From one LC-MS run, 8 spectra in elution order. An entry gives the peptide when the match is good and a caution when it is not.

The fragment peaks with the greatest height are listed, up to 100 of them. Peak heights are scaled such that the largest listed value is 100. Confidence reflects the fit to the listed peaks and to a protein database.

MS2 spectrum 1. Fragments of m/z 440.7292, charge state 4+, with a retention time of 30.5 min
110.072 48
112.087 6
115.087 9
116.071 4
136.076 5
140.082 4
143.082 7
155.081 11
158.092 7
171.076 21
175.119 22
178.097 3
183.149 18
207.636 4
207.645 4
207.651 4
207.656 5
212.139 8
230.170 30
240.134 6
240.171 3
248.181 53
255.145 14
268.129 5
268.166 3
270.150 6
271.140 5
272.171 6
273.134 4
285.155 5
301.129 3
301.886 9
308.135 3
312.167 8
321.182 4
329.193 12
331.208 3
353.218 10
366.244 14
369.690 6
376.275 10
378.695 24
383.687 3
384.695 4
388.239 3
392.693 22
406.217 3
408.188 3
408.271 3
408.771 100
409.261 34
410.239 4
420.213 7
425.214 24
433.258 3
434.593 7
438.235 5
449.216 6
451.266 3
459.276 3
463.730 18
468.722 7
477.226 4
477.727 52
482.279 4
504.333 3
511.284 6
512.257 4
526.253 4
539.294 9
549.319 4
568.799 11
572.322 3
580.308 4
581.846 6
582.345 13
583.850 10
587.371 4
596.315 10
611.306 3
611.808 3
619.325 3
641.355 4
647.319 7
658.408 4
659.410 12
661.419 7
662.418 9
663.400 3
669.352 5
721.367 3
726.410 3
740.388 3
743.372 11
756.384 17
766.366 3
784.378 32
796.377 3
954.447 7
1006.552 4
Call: [+229.1629]-DGTSGHP[+15.9949]GPIGPP[+15.9949]GPR, probability 0.75
Explained peaks:
ion	m/z
immonium H	110.07
immonium R-17	112.09
y1-17	158.09
y1	175.12
intact tag	230.17
y2-17	255.15
int. P[+15.9949]GP	268.13
int. GPI	268.17
y5^2	270.15
y2	272.17
int. GHP[+15.9949]	308.14
y3-17	312.17
y3	329.19
b6-18^2	383.69
b6^2	392.69
y4-17	425.21
int. P[+15.9949]GPIG	438.24
b7^2	449.22
b8-18^2	468.72
b8^2	477.73
b9^2	526.25
y5	539.29
y6	596.32
b11^2	611.31
b11^2 M+1	611.81
a5	619.33
b5	647.32
a6	756.38
b6-18	766.37
b6	784.38
b8	954.45

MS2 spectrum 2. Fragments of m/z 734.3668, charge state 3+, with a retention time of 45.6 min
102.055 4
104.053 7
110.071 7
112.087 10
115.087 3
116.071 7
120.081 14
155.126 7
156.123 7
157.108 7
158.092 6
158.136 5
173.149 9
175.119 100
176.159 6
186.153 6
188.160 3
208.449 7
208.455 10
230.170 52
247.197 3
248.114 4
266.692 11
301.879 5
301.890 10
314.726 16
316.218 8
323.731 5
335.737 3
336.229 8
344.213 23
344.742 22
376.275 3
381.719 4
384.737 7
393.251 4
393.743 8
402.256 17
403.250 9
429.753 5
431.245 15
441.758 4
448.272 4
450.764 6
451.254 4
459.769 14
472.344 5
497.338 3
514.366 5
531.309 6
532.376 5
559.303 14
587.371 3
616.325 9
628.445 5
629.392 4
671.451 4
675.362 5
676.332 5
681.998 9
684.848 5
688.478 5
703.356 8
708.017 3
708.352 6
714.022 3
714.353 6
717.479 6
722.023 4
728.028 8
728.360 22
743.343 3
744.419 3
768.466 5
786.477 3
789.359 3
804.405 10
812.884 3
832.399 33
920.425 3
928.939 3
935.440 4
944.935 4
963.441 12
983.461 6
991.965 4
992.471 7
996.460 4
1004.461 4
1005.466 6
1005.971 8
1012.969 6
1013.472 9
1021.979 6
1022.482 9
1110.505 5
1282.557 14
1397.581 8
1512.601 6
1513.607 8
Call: [+229.1629]-NSQGSEMFGDDDK[+229.1629]RR as its M+1 isotope, probability 0.99
Modified residues: a TMT 6/10/11-plex tag on the N-terminus and a TMT 6/10/11-plex tag on K13
Calculated mass: 2199.0744 Da
Matched intensity: 65%
Species: Mus musculus
Explained peaks:
ion	m/z
immonium E	102.06
immonium M	104.05
immonium R-17	112.09
immonium F	120.08
y1-18	157.11
y1-17	158.09
y1	175.12
intact tag	230.17
a1	316.22
y3-17^2	336.23
b1	344.21
y3^2	344.74
y4-18^2	393.25
y4-17^2	393.74
y4^2	402.26
a2	403.25
b2	431.25
y5-18^2	450.76
y5-17^2	451.25
y5^2	459.77
int. K[+229.1629]R	514.37
a3	531.31
b3	559.30
b4	616.33
int. DK[+229.1629]R	629.39
y3-17	671.45
a5	675.36
y9-17^2	676.33
y9^2	684.85
y3	688.48
b5	703.36
p-18^3	728.03
p-17^3	728.36
int. DDK[+229.1629]R	744.42
y4-17	786.48
a6	804.41
y12-17^2	812.88
b6	832.40
y14-17^2	920.43
y14^2	928.94
b13^2	935.44
b7	963.44
b8	1110.51
b10	1282.56
b11	1397.58
b12	1512.60
b12 M+1	1513.61

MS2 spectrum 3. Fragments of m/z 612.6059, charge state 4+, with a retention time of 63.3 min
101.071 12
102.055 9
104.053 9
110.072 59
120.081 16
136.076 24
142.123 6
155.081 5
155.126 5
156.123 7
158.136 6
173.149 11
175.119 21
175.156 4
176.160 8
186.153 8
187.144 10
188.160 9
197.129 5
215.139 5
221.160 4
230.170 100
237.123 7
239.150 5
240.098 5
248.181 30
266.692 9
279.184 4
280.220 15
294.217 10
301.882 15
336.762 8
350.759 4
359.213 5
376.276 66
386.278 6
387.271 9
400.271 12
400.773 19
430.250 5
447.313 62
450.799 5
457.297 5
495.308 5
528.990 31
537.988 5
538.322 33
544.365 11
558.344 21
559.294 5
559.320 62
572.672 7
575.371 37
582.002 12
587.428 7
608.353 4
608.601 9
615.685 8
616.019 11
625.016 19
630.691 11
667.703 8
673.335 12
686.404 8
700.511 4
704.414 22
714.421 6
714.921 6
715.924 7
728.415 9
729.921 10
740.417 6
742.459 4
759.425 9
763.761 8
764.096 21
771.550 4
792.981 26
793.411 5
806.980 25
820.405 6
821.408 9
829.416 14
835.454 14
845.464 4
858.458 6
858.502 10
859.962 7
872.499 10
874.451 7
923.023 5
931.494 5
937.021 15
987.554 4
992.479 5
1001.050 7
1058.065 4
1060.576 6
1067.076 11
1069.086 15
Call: [+229.1629]-K[+229.1629]LAEK[+229.1629]D[-18.0106]EEMEQAK[+229.1629], probability 0.80; or [+229.1629]-K[+229.1629]LAEK[+229.1629]DE[-18.0106]EMEQAK[+229.1629], probability 0.10
Explained peaks (best match):
ion	m/z
immonium Q	101.07
immonium E	102.06
immonium M	104.05
intact tag	230.17
b1^2	294.22
b2^2	350.76
y1	376.28
b3^2	386.28
y2	447.31
b4^2	450.80
b7^3	495.31
b8^3	538.32
y3-17	558.34
y3	575.37
b9^3	582.00
b1	587.43
p-17^4	608.35
p-17^4 M+1	608.60
b10^3	625.02
b11^3	667.70
y4-18	686.40
b2	700.51
y4	704.41
b7^2	742.46
b3	771.55
b8^2	806.98
y5	835.45
b9^2	872.50
y11^2	874.45
b10^2	937.02
b11^2	1001.05

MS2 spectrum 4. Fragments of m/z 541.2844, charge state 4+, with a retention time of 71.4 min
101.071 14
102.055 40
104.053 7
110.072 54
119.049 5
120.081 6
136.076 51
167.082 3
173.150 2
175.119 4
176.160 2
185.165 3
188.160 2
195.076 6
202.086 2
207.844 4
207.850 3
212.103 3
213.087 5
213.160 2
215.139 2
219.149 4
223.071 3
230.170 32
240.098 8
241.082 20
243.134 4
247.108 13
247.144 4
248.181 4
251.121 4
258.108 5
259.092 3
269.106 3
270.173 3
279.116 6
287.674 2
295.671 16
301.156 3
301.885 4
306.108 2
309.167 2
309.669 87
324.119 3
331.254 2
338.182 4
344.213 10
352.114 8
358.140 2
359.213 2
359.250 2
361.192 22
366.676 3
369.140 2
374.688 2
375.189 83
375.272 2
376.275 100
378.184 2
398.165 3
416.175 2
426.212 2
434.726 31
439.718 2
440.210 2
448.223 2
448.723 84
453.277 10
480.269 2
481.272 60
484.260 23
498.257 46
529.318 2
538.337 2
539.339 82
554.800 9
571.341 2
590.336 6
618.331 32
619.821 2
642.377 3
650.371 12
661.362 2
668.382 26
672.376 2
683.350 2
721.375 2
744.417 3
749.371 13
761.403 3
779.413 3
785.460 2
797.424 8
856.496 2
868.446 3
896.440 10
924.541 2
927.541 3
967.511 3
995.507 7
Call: [+229.1629]-NHHMFVLEQEEYK[+229.1629], probability 0.99
Modified residues: a TMT 6/10/11-plex tag on the N-terminus and a TMT 6/10/11-plex tag on K13
Calculated mass: 2161.1032 Da
Precursor error: +2.4 ppm
Matched intensity: 82%
Explained peaks:
ion	m/z
immonium Q	101.07
immonium E	102.06
immonium M	104.05
immonium H	110.07
immonium F	120.08
immonium Y	136.08
int. VL-28	185.17
int. VL	213.16
int. LE-28	215.14
int. FV-28	219.15
intact tag	230.17
int. EQ-18	240.10
int. EE-18	241.08
int. LE	243.13
int. FV	247.14
int. MF-28	251.12
int. EQ	258.11
int. EE	259.09
int. HM	269.11
y2^2	270.17
int. MF	279.12
b3-17^2	301.16
b3^2	309.67
b1	344.21
y1-17	359.25
b4-17^2	366.68
b4^2	375.19
y1	376.28
int. MFV	378.18
int. HMF	416.18
b5-18^2	439.72
b5-17^2	440.21
b5^2	448.72
a2	453.28
b2	481.27
b6^2	498.26
y2	539.34
b7^2	554.80
a3	590.34
b3	618.33
y3-18	650.37
y3	668.38
b9^2	683.35
p^3	721.38
b4	749.37
y4-18	779.41
y4	797.42
a5	868.45
b5	896.44
a6	967.51
b6	995.51

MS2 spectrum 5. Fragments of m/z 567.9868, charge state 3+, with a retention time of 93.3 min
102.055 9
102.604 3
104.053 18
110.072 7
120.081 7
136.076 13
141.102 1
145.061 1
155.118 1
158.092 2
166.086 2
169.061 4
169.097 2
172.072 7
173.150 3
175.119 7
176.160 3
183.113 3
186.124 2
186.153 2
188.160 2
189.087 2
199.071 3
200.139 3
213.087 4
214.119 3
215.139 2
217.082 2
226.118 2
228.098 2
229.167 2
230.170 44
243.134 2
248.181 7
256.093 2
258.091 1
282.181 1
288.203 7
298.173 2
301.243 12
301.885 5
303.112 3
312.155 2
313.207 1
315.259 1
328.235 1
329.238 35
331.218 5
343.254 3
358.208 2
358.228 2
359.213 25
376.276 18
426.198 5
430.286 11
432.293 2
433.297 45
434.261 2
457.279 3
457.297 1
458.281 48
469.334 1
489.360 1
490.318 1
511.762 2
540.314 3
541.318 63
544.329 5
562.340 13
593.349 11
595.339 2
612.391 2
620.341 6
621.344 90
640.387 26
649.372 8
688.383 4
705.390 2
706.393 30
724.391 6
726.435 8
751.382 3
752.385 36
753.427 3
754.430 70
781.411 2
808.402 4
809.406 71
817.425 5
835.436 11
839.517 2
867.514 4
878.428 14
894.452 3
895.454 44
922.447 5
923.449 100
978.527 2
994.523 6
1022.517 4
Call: [+229.1629]-VPDVNIEGSEGK[+229.1629], probability 0.75
Explained peaks:
ion	m/z
immonium E	102.06
intact tag	230.17
a1	301.24
int. PDV	312.16
b1	329.24
y1	376.28
int. PDVN	426.20
y2	433.30
b3	541.32
y3-18	544.33
y3	562.34
a4	612.39
b4	640.39
y4	649.37
y5-18	688.38
y5	706.39
a5	726.44
b5	754.43
y6-18	817.43
y6	835.44
a6	839.52
b6	867.51

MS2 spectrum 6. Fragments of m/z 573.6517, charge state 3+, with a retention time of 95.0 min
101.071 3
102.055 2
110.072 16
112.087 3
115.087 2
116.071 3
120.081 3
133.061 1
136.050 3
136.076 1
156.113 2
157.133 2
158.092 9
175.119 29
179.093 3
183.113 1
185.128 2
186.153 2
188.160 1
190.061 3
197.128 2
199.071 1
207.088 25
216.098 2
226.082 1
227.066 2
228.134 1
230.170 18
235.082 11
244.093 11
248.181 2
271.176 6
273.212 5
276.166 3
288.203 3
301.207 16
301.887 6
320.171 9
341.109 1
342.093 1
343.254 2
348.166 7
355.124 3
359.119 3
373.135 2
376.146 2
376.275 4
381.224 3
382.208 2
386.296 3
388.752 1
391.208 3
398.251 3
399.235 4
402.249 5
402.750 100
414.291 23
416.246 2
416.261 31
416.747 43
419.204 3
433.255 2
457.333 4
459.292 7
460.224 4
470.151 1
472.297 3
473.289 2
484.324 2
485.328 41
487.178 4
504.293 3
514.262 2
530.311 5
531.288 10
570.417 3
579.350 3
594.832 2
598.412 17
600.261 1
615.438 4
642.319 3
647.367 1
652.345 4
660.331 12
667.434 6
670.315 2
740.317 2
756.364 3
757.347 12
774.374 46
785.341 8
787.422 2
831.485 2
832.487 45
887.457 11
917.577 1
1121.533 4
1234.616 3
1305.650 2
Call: [+229.1629]-ALAID[-18.0106]HLNEDQLR, probability 0.90
Modified residues: a TMT 6/10/11-plex tag on the N-terminus and dehydration on D5
Calculated mass: 1717.9314 Da
Precursor error: +1.1 ppm
Matched intensity: 69%
Species: Mus musculus
Explained peaks:
ion	m/z
immonium Q	101.07
immonium E	102.06
immonium H	110.07
immonium R-17	112.09
int. LA-28	157.13
y1-17	158.09
y1	175.12
int. LA	185.13
int. D[-18.0106]H-28	207.09
int. NE-28	216.10
int. NE-18	226.08
int. LN	228.13
intact tag	230.17
int. D[-18.0106]H	235.08
int. NE	244.09
y2-17	271.18
a1	273.21
y2	288.20
b1	301.21
int. NED-18	341.11
int. ID[-18.0106]H	348.17
int. EDQ-18	355.12
int. NED	359.12
int. EDQ	373.14
a2	386.30
y3-18	398.25
y3-17	399.24
b2	414.29
y3	416.26
b6^2	416.75
int. AID[-18.0106]H	419.20
a3	457.33
b7^2	473.29
b3	485.33
int. NEDQ	487.18
y4-17	514.26
b8^2	530.31
y4	531.29
a4	570.42
b9^2	594.83
b4	598.41
y5-18	642.32
b10^2	652.35
y5	660.33
y6-18	756.36
y6-17	757.35
y6	774.37
b6	832.49
y7	887.46
y9	1121.53
y10	1234.62
y11	1305.65

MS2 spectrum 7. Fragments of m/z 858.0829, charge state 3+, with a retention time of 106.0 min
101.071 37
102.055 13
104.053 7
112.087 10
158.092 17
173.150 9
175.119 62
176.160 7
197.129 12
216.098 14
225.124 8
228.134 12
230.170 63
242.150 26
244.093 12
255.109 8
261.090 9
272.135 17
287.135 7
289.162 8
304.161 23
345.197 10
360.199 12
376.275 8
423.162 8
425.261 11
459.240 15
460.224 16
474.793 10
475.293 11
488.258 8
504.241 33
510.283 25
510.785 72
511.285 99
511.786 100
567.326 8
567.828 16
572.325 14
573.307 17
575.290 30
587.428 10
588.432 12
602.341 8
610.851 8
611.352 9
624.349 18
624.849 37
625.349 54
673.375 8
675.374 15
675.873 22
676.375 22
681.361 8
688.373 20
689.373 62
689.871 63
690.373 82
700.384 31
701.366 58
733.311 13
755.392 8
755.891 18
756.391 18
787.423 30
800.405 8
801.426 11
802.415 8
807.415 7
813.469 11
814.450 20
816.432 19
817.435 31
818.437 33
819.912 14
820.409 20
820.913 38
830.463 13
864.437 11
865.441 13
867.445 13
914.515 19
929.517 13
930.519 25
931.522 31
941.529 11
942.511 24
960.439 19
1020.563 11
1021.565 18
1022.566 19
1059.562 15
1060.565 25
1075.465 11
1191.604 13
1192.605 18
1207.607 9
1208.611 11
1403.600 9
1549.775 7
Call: [+229.1629]-N[+0.9840]DLQLQVQAEQDNLNDAEER, probability 0.98
Modified residues: a TMT 6/10/11-plex tag on the N-terminus and deamidation on N1
Calculated mass: 2571.2252 Da
Precursor error: +0.7 ppm
Matched intensity: 23%
Species: Mus musculus
Explained peaks:
ion	m/z
immonium Q	101.07
immonium E	102.06
immonium R-17	112.09
y1-17	158.09
y1	175.12
intact tag	230.17
y2-17	287.14
y2	304.16
b1	345.20
b2	460.22
y4	504.24
b3	573.31
a4	673.38
b4	701.37
y6	733.31
b5	814.45
a6	914.52
b6	942.51
y8	960.44
y9	1075.47
y12	1403.60

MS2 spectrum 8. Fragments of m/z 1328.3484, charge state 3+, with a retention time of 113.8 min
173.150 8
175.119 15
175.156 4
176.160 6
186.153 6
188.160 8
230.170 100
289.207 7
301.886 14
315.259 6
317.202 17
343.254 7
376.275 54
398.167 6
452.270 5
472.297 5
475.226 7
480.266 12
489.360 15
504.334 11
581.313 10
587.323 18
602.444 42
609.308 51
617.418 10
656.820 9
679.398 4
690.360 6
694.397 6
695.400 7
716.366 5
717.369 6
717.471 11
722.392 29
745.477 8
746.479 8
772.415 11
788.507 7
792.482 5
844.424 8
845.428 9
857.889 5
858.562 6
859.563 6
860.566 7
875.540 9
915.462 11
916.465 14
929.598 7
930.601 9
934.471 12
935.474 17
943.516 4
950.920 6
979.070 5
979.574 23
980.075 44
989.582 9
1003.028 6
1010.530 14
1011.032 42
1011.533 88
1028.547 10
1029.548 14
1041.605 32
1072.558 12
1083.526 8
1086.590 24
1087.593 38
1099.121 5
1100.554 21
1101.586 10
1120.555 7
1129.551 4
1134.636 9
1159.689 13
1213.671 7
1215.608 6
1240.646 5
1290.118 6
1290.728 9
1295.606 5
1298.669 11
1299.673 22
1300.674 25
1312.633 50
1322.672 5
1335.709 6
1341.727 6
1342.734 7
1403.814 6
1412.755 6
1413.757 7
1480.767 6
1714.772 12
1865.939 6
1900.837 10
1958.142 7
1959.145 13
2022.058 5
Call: [+229.1629]-QREEQAEPDGTEDADK[+229.1629]SAYLMGLNSADLLK[+229.1629] as its M+1 isotope, probability 0.99
Modified residues: a TMT 6/10/11-plex tag on the N-terminus, a TMT 6/10/11-plex tag on K16 and a TMT 6/10/11-plex tag on K30
Calculated mass: 3981.0246 Da
Matched intensity: 36%
Species: Mus musculus
Explained peaks:
ion	m/z
intact tag	230.17
y1	376.28
y2	489.36
y3	602.44
b9^2	656.82
int. K[+229.1629]SAY	679.40
y4	717.47
b4	772.42
y5	788.51
b13^2	857.89
y6	875.54
b15^2	950.92
y7	989.58
y15^2	1041.61
a7	1072.56
b7-17	1083.53
y16^2	1099.12
b7	1100.55
b16-18^2	1120.56
b16^2	1129.55
y17^2	1134.64
y9	1159.69
b19^2	1290.12
y10	1290.73
b9-17	1295.61
b9	1312.63
y21^2	1335.71
y11	1403.81
b13	1714.77
b15	1900.84

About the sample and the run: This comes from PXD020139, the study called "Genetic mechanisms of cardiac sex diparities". The sample originates from Mus musculus. Conditions of this sample: material: heart; mixed conditions: sexes and strains or genotypes in one TMT set; fraction: 3. Proteins were subjected to digestion with trypsin. Instrument: Q Exactive HF, HCD.